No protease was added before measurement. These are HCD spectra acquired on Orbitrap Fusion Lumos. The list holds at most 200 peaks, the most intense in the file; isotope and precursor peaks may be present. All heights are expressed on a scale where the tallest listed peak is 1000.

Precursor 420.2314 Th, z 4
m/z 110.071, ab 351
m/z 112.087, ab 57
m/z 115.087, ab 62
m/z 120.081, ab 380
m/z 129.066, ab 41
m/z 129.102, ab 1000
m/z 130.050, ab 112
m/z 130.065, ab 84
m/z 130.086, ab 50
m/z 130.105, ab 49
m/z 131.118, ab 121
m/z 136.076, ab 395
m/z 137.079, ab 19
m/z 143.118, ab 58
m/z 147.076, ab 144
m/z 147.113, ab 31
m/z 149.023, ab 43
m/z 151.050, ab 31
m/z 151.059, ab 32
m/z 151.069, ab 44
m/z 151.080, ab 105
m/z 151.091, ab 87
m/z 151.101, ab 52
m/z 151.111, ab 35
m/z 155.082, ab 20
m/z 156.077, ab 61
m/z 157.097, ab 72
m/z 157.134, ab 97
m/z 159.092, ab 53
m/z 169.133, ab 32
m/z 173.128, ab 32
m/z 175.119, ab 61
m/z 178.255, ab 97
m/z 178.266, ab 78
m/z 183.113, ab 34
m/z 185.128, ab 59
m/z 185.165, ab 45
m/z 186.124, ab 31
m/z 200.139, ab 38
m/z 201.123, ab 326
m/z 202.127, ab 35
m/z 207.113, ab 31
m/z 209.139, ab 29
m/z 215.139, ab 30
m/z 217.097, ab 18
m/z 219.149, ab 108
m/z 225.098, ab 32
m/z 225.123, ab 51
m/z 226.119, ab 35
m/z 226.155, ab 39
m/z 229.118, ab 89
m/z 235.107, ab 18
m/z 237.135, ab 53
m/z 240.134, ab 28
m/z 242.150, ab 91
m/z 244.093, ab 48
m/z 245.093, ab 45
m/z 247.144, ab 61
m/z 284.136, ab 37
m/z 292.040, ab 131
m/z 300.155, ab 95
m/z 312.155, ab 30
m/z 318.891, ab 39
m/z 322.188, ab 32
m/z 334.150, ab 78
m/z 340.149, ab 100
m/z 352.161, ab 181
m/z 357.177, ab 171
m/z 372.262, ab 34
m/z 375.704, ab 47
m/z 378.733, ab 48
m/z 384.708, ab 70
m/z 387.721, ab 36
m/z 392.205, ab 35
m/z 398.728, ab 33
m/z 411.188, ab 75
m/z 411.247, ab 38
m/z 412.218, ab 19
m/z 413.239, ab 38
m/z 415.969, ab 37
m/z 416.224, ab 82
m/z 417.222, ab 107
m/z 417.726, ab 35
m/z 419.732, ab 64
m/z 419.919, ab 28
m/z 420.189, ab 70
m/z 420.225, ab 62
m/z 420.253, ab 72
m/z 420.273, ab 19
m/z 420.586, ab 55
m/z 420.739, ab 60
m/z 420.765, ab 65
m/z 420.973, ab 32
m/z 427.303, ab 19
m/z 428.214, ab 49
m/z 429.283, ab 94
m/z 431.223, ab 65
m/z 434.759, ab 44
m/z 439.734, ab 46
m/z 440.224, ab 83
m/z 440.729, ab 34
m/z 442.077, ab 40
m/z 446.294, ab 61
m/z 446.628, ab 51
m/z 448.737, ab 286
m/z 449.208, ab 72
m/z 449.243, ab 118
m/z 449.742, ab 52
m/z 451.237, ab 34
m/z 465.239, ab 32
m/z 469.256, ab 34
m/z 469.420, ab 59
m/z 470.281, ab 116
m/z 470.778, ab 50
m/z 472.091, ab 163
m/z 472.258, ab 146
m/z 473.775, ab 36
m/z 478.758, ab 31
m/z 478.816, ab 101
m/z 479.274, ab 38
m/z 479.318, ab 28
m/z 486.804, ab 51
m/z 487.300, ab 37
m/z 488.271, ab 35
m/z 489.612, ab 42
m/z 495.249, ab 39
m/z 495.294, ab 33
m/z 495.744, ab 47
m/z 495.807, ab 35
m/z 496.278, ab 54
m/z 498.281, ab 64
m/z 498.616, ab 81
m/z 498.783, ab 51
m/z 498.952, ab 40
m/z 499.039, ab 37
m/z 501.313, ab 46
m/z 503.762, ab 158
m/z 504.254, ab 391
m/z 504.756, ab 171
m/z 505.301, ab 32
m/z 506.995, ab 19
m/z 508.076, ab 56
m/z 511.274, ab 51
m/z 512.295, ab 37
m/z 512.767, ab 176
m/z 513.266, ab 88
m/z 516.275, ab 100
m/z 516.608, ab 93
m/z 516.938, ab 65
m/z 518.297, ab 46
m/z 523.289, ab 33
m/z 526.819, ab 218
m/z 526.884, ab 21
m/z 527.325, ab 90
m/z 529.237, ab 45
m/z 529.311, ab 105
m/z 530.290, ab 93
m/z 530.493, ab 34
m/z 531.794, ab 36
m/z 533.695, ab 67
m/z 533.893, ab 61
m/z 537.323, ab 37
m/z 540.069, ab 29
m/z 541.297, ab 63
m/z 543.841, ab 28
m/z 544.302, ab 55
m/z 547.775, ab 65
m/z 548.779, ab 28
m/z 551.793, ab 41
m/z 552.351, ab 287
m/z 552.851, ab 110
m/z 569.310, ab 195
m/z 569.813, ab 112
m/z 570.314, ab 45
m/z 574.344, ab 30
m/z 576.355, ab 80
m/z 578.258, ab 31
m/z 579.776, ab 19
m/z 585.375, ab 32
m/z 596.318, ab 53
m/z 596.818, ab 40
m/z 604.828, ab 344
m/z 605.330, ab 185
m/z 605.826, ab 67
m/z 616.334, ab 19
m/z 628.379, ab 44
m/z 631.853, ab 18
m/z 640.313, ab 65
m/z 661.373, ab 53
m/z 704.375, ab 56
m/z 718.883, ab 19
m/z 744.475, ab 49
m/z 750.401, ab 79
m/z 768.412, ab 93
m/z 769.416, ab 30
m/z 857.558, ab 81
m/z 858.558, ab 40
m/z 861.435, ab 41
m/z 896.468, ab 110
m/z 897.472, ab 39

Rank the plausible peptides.
LQDLALQGAKERAHQ
Certainty: 0.99

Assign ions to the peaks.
[(110.071, "immonium H"), (112.087, "immonium R-NH3"), (129.066, "y1-H2O"), (130.050, "y1-NH3"), (147.076, "y1"), (225.123, "b2-NH3"), (242.150, "b2"), (284.136, "y2"), (300.155, "int. DLA"), (340.149, "b3-NH3"), (357.177, "b3"), (375.704, "y6-H2O²⁺"), (384.708, "y6²⁺"), (413.239, "int. DLAL"), (428.214, "int. QDLA"), (439.734, "y8-H2O²⁺"), (440.224, "y8-NH3²⁺"), (440.729, "y8-NH3²⁺ iso1"), (448.737, "y8²⁺"), (449.243, "y8²⁺ iso1"), (449.742, "y8²⁺ iso2"), (503.762, "y9-H2O²⁺"), (504.254, "y9-NH3²⁺"), (504.756, "y9-NH3²⁺ iso1"), (511.274, "y4"), (512.767, "y9²⁺"), (513.266, "y9²⁺ iso1"), (523.289, "b5-H2O"), (541.297, "b5"), (569.310, "y10²⁺"), (569.813, "y10²⁺ iso1"), (570.314, "y10²⁺ iso2"), (596.318, "y11-NH3²⁺"), (596.818, "y11-NH3²⁺ iso1"), (604.828, "y11²⁺"), (605.330, "y11²⁺ iso1"), (640.313, "y5"), (661.373, "y12²⁺"), (718.883, "y13²⁺"), (750.401, "y6-H2O"), (768.412, "y6"), (769.416, "y6 iso1"), (896.468, "y8"), (897.472, "y8 iso1")]

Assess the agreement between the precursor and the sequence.
The calculated value is m/z 420.2312, and the resulting error is +0.4 ppm.

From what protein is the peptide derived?
Chromogranin-A (CHGA, P10645), residues 79 to 93.

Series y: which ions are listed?
y1, y2, y4, y5, y6, y8, y9, y10, y11, y12 and y13.

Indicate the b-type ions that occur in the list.
b2, b3 and b5.